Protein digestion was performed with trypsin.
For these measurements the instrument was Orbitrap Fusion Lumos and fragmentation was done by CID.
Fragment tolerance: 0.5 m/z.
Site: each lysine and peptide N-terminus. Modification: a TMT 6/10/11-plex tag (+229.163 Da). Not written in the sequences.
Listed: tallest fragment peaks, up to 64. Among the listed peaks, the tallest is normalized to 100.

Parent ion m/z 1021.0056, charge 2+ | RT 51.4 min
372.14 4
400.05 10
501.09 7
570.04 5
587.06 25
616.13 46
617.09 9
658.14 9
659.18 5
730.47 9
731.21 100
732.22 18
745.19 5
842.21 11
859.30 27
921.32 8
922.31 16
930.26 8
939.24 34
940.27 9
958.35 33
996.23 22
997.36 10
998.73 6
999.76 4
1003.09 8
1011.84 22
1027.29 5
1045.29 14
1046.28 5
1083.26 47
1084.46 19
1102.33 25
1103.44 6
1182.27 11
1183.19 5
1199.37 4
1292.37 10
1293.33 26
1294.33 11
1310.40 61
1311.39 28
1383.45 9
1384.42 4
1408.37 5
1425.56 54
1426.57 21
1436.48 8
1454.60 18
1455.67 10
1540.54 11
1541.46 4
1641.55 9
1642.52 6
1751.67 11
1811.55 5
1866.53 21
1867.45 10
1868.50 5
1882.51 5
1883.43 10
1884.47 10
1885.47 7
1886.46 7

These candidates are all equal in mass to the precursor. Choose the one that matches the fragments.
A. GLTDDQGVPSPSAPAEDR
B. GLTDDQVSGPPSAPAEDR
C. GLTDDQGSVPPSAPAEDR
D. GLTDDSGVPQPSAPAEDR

The answer is GLTDDQVSGPPSAPAEDR, option B. Matched b and y ion counts: 19 for A, 25 for B, 22 for C and 17 for D.

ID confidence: 99%
Annotated peaks: 372.14 a2, 400.05 b2, 501.09 b3, 570.04 y5-NH3, 587.06 y5, 616.13 b4, 617.09 b4 isotope, 658.14 y6, 659.18 y6 isotope, 731.21 b5, 732.22 b5 isotope, 745.19 y7, 842.21 y8 or b6-NH3, 859.30 b6, 921.32 y9-H2O, 922.31 y9-NH3, 930.26 a7, 939.24 y9, 958.35 b7, 996.23 y10, 997.36 y10 isotope, 1011.84 precursor-H2O 2+, 1027.29 b8-H2O, 1045.29 b8, 1046.28 b8 isotope, 1083.26 y11, 1084.46 y11 isotope, 1102.33 b9, 1103.44 b9 isotope, 1182.27 y12, 1183.19 y12 isotope, 1199.37 b10, 1292.37 y13-H2O, 1293.33 y13-NH3, 1294.33 y13-NH3 isotope, 1310.40 y13, 1311.39 y13 isotope, 1383.45 b12, 1384.42 b12 isotope, 1408.37 y14-NH3, 1425.56 y14, 1426.57 y14 isotope, 1436.48 b13-H2O, 1454.60 b13, 1455.67 b13 isotope, 1540.54 y15, 1541.46 y15 isotope, 1641.55 y16, 1642.52 y16 isotope, 1751.67 b16